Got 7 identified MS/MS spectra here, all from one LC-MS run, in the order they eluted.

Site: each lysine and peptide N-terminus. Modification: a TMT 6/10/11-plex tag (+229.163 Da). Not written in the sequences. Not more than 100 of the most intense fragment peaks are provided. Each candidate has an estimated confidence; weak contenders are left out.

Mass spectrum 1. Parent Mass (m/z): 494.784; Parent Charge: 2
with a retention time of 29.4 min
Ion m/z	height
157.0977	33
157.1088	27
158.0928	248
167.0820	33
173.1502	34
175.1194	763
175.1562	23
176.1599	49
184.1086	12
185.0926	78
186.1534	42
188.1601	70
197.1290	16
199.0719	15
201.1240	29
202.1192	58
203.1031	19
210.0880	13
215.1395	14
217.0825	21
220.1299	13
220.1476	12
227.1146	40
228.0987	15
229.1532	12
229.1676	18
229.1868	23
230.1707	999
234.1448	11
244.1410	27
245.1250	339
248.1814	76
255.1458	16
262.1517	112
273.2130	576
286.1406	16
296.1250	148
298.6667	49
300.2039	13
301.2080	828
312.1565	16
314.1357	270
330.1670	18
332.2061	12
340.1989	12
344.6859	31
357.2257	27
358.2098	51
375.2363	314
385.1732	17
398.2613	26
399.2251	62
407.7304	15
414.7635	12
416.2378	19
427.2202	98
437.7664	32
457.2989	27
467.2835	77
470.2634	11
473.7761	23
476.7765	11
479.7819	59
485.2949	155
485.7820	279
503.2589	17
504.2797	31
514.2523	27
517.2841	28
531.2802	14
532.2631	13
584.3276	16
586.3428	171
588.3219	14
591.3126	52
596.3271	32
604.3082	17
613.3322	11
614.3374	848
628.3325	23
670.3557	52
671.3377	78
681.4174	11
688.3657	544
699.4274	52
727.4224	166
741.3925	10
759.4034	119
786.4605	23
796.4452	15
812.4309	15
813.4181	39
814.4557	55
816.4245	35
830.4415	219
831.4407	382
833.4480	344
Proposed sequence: APSEISR [99%]
Elemental formula: C39[13C]4H74N11[15N]O14
Precursor neutral mass: 987.553 Da
Identified fragments:
- tag ion, 230.1707
- b4, 614.3374
- b1, 301.2080
- y1, 175.1194
- a1, 273.2130
- y6, 688.3657
- y2-NH3, 245.1250
- y3, 375.2363
- parent-H2O 2+, 485.7820
- int(PSE), 314.1357
- y1-NH3, 158.0928
- a4, 586.3428
- b5, 727.4224
- b3, 485.2949
- int(PSE-H2O), 296.1250
- y2, 262.1517
- int(PSEI), 427.2202
- int(PS), 185.0926
- y6-NH3, 671.3377
- b3-H2O, 467.2835
- b6, 814.4557
- a5, 699.4274
- y5, 591.3126
- y6-H2O, 670.3557
- y3-NH3, 358.2098
- int(PS-H2O), 167.0820
- int(PS-CO), 157.0977
- b4-H2O, 596.3271
- y4, 504.2797
- y6 2+, 344.6859
- int(IS), 201.1240
- y3-H2O, 357.2257
- a3, 457.2989
- int(PSEIS), 514.2523
- y1-H2O, 157.1088
- y2-H2O, 244.1410
- b2, 398.2613
- a6, 786.4605
- int(SE), 217.0825
- int(SEI), 330.1670
- int(SEI-H2O), 312.1565
- b6-H2O, 796.4452
- int(SE-H2O), 199.0719

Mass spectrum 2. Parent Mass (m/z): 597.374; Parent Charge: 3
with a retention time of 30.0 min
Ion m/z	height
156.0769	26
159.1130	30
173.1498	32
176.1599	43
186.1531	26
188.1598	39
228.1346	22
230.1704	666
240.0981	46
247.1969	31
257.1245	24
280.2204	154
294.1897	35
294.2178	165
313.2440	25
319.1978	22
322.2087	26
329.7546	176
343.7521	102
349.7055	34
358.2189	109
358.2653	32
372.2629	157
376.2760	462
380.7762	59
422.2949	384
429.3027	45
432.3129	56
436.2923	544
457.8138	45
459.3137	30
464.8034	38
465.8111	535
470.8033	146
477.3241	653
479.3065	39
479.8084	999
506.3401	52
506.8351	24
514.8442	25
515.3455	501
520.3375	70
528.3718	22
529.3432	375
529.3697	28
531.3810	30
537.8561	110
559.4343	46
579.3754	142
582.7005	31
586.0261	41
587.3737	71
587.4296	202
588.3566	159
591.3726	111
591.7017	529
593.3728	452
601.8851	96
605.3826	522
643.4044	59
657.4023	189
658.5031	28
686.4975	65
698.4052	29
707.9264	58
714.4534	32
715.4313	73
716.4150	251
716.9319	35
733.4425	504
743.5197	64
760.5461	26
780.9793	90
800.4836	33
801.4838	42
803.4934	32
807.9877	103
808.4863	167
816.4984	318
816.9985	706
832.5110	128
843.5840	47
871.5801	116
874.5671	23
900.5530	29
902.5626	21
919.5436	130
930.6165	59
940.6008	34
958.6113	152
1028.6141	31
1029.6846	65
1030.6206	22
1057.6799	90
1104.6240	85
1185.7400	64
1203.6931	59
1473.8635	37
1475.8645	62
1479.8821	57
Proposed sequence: KVGQSVQQTK [99%]
Elemental formula: C70[13C]12H143N18[15N]3O22
Precursor neutral mass: 1789.100 Da
Identified fragments:
- b5 2+, 479.8084
- tag ion, 230.1704
- y2, 477.3241
- b4 2+, 436.2923
- parent-NH3 3+, 591.7017
- y3, 605.3826
- y4, 733.4425
- y1, 376.2760
- b7 2+, 593.3728
- b6 2+, 529.3432
- y4-NH3, 716.4150
- b1, 587.4296
- b8 2+, 657.4023
- b1 2+, 294.2178
- y3-NH3, 588.3566
- b3 2+, 372.2629
- b5, 958.6113
- b5-H2O 2+, 470.8033
- y6, 919.5436
- y5, 832.5110
- b4, 871.5801
- parent-H2O 3+, 591.3726
- y4-H2O 2+, 358.2189
- b2 2+, 343.7521
- b6, 1057.6799
- y8, 1104.6240
- y4-H2O, 715.4313
- y3-H2O, 587.3737
- b6-H2O 2+, 520.3375
- b2, 686.4975
- a6, 1029.6846
- b7, 1185.7400
- b3, 743.5197
- a5, 930.6165
- y9, 1203.6931
- b9 2+, 707.9264
- a4, 843.5840
- a1, 559.4343
- y3-H2O 2+, 294.1897
- b5-H2O, 940.6008
- y1-H2O, 358.2653
- y2-H2O, 459.3137
- a2, 658.5031
- int(QQ), 257.1245
- int(VQ), 228.1346

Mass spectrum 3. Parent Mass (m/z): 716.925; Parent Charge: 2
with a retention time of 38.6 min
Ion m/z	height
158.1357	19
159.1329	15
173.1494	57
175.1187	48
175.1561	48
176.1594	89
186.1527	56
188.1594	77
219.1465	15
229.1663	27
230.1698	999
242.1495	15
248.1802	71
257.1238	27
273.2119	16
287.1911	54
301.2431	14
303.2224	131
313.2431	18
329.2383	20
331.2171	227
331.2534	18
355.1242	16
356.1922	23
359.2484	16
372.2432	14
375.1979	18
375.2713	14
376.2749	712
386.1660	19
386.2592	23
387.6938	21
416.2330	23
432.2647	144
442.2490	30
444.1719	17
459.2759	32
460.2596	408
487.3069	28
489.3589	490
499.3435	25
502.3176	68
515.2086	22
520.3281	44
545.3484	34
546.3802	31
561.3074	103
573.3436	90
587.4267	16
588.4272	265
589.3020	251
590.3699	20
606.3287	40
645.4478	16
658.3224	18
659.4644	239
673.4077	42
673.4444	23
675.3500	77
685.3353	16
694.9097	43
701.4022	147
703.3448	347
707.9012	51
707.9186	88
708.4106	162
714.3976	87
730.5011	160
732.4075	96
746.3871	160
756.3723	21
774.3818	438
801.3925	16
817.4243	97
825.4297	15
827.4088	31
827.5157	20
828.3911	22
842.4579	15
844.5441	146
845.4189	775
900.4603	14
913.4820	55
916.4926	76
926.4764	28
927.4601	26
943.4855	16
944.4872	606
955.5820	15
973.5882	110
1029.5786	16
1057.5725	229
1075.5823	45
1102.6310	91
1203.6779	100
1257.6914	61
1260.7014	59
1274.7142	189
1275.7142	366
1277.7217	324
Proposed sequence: TEENAAVIK [99%]
Elemental formula: C57[13C]8H111N13[15N]2O20
Precursor neutral mass: 1431.835 Da
Identified fragments:
- tag ion, 230.1698
- b6, 845.4189
- y1, 376.2749
- b7, 944.4872
- y2, 489.3589
- b5, 774.3818
- b2, 460.2596
- b4, 703.3448
- y3, 588.4272
- b3, 589.3020
- y4, 659.4644
- b8, 1057.5725
- b1, 331.2171
- parent-NH3 2+, 708.4106
- a5, 746.3871
- y5, 730.5011
- y6, 844.5441
- a2, 432.2647
- a1, 303.2224
- y7, 973.5882
- a3, 561.3074
- a6, 817.4243
- y8, 1102.6310
- parent-H2O 2+, 707.9186
- a4, 675.3500
- a7, 916.4926
- b6-H2O, 827.4088
- b2-H2O, 442.2490
- b7-H2O, 926.4764
- int(NAA), 257.1238
- b7-NH3, 927.4601
- int(NAAV), 356.1922
- b6-NH3, 828.3911
- b5-H2O, 756.3723
- y6-NH3, 827.5157
- int(ENAA), 386.1660
- int(EENA), 444.1719
- y1-NH3, 359.2484
- a8, 1029.5786
- b4-H2O, 685.3353
- y7-H2O, 955.5820
- int(AAV), 242.1495

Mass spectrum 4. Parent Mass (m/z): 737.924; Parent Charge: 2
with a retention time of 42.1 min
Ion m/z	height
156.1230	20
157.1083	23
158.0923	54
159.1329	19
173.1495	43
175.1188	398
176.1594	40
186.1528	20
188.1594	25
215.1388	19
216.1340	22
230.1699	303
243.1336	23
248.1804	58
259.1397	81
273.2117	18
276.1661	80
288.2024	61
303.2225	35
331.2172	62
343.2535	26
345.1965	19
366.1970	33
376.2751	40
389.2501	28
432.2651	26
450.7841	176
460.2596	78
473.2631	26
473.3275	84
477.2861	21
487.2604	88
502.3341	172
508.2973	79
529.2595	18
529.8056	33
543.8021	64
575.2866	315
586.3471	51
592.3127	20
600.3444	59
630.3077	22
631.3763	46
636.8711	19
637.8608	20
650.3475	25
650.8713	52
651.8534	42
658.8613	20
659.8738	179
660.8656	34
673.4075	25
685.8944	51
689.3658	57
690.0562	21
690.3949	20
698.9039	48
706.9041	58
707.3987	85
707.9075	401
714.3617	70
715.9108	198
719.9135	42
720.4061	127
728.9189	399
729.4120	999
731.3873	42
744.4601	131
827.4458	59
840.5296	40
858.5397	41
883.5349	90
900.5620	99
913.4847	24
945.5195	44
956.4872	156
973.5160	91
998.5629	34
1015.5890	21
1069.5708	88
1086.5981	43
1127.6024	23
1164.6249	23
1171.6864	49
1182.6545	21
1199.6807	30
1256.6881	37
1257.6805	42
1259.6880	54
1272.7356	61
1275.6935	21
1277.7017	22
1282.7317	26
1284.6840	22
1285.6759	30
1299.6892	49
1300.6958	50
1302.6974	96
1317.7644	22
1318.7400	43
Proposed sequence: TEDRIELITR [99%]
Elemental formula: C60[13C]4H112N17[15N]O21
Precursor neutral mass: 1473.833 Da
Identified fragments:
- parent-NH3 2+, 729.4120
- parent-H2O 2+, 728.9189
- y1, 175.1188
- b3, 575.2866
- tag ion, 230.1699
- y7 2+, 450.7841
- y4, 502.3341
- b6-NH3, 956.4872
- y6, 744.4601
- y7, 900.5620
- b6, 973.5160
- y7-NH3, 883.5349
- b6 2+, 487.2604
- b7-NH3, 1069.5708
- y2-NH3, 259.1397
- y2, 276.1661
- y8 2+, 508.2973
- b2, 460.2596
- b4-NH3, 714.3617
- b7 2+, 543.8021
- b1, 331.2172
- b8 2+, 600.3444
- b5-NH3, 827.4458
- y1-NH3, 158.0923
- b9 2+, 650.8713
- a8, 1171.6864
- y5, 631.3763
- a6, 945.5195
- b7, 1086.5981
- b4, 731.3873
- a1, 303.2225
- y8-NH3, 998.5629
- b8, 1199.6807
- y3, 389.2501
- a2, 432.2651
- y1-H2O, 157.1083
- int(IE), 243.1336
- y9-NH3, 1127.6024
- b8-NH3, 1182.6545
- y8, 1015.5890
- int(IT), 215.1388

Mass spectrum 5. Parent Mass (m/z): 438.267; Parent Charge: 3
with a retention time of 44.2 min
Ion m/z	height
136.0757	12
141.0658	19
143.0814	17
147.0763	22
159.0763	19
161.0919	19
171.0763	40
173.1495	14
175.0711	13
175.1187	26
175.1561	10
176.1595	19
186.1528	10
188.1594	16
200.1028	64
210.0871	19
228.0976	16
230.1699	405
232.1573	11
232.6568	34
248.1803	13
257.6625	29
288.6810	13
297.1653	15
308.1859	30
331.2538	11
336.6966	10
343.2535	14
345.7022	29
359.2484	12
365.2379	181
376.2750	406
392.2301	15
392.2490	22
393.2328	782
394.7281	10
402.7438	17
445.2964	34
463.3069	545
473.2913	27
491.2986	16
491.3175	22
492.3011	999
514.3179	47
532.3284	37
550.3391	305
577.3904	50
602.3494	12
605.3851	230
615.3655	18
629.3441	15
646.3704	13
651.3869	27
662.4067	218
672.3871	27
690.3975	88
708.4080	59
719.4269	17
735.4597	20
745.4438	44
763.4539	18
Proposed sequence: YVIGTSSK [99%]
Elemental formula: C54[13C]8H103N11[15N]2O17
Precursor neutral mass: 1311.779 Da
Identified fragments:
- b2, 492.3011
- b1, 393.2328
- y2, 463.3069
- y1, 376.2750
- tag ion, 230.1699
- y3, 550.3391
- b3, 605.3851
- b4, 662.4067
- a1, 365.2379
- y5-H2O, 690.3975
- y5, 708.4080
- a3, 577.3904
- b5-H2O, 745.4438
- y3-H2O, 532.3284
- y2-H2O, 445.2964
- y5-H2O 2+, 345.7022
- y4, 651.3869
- int(SS-CO), 147.0763
- a5, 735.4597
- int(GT-H2O), 141.0658
- int(GT), 159.0763
- b5, 763.4539
- int(SS), 175.0711
- y1-NH3, 359.2484
- immonium Y, 136.0757
- y2 2+, 232.1573

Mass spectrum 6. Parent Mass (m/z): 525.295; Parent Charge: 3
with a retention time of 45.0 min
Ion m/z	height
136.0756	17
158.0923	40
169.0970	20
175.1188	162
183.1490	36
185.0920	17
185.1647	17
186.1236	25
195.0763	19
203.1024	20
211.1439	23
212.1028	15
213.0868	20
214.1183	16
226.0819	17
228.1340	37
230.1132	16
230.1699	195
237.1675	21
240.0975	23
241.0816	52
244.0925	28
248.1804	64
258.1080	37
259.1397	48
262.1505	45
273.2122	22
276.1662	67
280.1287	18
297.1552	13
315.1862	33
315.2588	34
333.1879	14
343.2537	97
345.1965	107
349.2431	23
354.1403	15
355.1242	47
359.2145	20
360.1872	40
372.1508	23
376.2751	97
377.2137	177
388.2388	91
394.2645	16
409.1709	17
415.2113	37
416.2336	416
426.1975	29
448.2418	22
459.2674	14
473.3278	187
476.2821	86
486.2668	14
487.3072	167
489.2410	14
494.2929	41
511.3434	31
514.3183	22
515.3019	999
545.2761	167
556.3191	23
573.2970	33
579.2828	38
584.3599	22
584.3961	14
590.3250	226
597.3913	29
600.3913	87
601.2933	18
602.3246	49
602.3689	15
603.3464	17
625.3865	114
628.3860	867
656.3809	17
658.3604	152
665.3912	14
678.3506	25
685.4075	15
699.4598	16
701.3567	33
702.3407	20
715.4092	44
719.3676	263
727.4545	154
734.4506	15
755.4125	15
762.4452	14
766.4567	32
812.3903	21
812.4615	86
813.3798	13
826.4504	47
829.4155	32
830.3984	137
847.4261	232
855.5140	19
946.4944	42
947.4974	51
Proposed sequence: DAVLVQENVTTR [99%]
Elemental formula: C64[13C]4H117N18[15N]O23
Precursor neutral mass: 1572.863 Da
Identified fragments:
- b3, 515.3019
- b4, 628.3860
- b2, 416.2336
- y6, 719.3676
- y7, 847.4261
- y5, 590.3250
- tag ion, 230.1699
- y3, 377.2137
- a3, 487.3072
- y1, 175.1188
- b5, 727.4545
- y7-NH3, 830.3984
- b1, 345.1965
- a2, 388.2388
- a4, 600.3913
- y4, 476.2821
- y2, 276.1662
- y2-NH3, 259.1397
- y8, 946.4944
- y1-NH3, 158.0923
- y6 2+, 360.1872
- int(VQ), 228.1340
- int(QE), 258.1080
- y7-H2O 2+, 415.2113
- y6-H2O, 701.3567
- y5-NH3, 573.2970
- y7-H2O, 829.4155
- int(EN), 244.0925
- int(NV-CO), 186.1236
- int(QEN), 372.1508
- int(QE-H2O), 240.0975
- y6-NH3, 702.3407
- int(TT), 203.1024
- b6, 855.5140
- int(EN-H2O), 226.0819
- int(TT-H2O), 185.0920
- int(QE-CO), 230.1132
- a5, 699.4598
- int(NV), 214.1183
- int(QEN-H2O), 354.1403

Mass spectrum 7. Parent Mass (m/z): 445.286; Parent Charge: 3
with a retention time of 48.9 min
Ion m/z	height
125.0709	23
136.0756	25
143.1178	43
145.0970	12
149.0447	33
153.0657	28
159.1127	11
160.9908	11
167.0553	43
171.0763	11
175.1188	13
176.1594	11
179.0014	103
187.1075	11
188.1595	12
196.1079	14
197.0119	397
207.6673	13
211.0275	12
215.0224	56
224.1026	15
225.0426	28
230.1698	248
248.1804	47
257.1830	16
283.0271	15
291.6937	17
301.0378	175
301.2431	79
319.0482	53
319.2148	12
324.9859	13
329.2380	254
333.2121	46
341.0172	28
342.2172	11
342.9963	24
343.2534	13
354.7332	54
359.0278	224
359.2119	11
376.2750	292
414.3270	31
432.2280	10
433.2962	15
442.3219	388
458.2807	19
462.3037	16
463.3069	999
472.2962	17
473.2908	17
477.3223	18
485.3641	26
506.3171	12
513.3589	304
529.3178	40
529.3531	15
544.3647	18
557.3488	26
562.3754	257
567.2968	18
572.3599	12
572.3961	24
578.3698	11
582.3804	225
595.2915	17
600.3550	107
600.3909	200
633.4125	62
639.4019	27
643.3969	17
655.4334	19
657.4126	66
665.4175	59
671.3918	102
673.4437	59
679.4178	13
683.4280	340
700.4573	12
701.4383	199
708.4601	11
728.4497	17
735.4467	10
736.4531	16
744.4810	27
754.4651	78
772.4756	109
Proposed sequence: VIASTAVSK [99%]
Elemental formula: C54[13C]8H110N12[15N]2O17
Precursor neutral mass: 1332.836 Da
Identified fragments:
- y2, 463.3069
- b2, 442.3219
- b5-H2O, 683.4280
- b3, 513.3589
- y1, 376.2750
- y3, 562.3754
- b1, 329.2380
- tag ion, 230.1698
- b4-H2O, 582.3804
- b4, 600.3909
- b5, 701.4383
- b6, 772.4756
- a1, 301.2431
- b6-H2O, 754.4651
- y4, 633.4125
- a5, 673.4437
- a2, 414.3270
- a6, 744.4810
- a3, 485.3641
- a4, 572.3961
- y3-H2O, 544.3647
- int(VS-CO), 159.1127
- int(VS), 187.1075

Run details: Sample species: Drosophila melanogaster. Sample details: run type: fraction series; strain: w1118; material: thorax (skeletal muscle), male; mixed conditions: age 1 week and 8 weeks; fraction: 6. enzyme=trypsin. Fragmentation by HCD; spectra measured on Orbitrap Fusion.